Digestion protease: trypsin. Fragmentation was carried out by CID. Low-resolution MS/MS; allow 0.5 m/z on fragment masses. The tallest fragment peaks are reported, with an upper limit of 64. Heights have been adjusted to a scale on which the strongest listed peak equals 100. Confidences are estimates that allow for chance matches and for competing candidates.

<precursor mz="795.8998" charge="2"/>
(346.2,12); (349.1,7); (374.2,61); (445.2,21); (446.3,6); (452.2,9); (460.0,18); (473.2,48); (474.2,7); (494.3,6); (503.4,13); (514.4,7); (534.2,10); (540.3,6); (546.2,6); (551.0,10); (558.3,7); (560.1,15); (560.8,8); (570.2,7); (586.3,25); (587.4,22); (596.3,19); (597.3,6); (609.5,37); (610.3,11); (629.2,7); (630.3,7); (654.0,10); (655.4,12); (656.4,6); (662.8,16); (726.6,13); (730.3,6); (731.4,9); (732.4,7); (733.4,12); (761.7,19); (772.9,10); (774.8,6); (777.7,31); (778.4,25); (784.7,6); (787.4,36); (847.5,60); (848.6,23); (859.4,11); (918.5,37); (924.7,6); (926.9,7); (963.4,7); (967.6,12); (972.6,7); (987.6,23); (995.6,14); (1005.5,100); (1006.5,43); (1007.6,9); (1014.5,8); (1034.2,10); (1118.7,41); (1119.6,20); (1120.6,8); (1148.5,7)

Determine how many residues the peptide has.
It has 16 residues.

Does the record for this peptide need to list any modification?
Yes: cyclisation to pyroglutamate on the N-terminus.

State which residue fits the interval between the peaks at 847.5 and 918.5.
The difference is 71.0, which corresponds to alanine (A), residue mass 71.0.

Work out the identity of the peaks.
y11 = 1005.5; b3 = 374.2; y9 = 847.5; b4 = 473.2; y11 isotope = 1006.5; y12 = 1118.7; y13 2+ = 609.5; y10 = 918.5; precursor-H2O 2+ = 787.4; b5 = 586.3; y9 isotope = 848.6; a4 = 445.2; y12 isotope = 1119.6; y6 = 596.3; y10 2+ = 460.0; b10 = 995.6; y11 2+ = 503.4; b7-H2O = 726.6; b6-H2O = 655.4; y7 = 733.4; a3 = 346.2; y4 = 452.2; b4 isotope = 474.2; a5 = 558.3; y6 isotope = 597.3

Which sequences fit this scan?
[Gln->pyro-Glu]-QYVVISAGGHGSFGTK
Probability correct: 99%
Close rivals: none in contention